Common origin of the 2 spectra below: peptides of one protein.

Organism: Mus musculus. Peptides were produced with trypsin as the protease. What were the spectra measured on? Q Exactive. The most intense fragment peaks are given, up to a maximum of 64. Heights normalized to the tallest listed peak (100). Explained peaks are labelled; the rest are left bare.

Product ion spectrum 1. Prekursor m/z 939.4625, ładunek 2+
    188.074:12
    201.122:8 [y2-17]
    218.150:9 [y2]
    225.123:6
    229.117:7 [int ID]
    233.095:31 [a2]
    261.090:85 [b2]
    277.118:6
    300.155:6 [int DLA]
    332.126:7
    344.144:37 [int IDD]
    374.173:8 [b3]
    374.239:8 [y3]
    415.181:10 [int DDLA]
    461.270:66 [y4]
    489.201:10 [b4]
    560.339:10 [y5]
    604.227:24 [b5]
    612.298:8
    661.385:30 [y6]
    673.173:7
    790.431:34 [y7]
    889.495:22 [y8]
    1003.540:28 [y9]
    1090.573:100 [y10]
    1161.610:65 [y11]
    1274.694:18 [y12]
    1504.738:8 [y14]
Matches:
#1 MEIDDLASNVETVSK[+27.9949]AK (90%)

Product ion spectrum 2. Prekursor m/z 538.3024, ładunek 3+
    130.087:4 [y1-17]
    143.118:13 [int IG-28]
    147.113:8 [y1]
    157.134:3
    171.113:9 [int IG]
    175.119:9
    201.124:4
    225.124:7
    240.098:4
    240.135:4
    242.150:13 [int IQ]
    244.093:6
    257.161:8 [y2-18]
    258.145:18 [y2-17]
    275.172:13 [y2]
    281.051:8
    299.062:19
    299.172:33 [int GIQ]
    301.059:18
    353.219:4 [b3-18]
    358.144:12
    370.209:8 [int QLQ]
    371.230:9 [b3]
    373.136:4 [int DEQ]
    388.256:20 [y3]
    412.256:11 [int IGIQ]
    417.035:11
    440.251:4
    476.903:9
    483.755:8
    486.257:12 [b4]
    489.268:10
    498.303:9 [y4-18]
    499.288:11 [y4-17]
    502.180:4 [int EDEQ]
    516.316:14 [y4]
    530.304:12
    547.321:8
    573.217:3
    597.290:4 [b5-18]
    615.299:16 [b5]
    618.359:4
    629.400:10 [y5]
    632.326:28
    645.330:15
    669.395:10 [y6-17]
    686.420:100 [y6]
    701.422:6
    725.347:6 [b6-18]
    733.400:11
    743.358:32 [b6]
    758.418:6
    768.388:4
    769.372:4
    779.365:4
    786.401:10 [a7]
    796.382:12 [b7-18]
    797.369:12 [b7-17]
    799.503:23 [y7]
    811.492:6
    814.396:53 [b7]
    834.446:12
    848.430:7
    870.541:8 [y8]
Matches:
#1 KIEDEQAIGIQLQK (99%)

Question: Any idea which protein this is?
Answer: Myosin-2 (Myh2, G3UW82).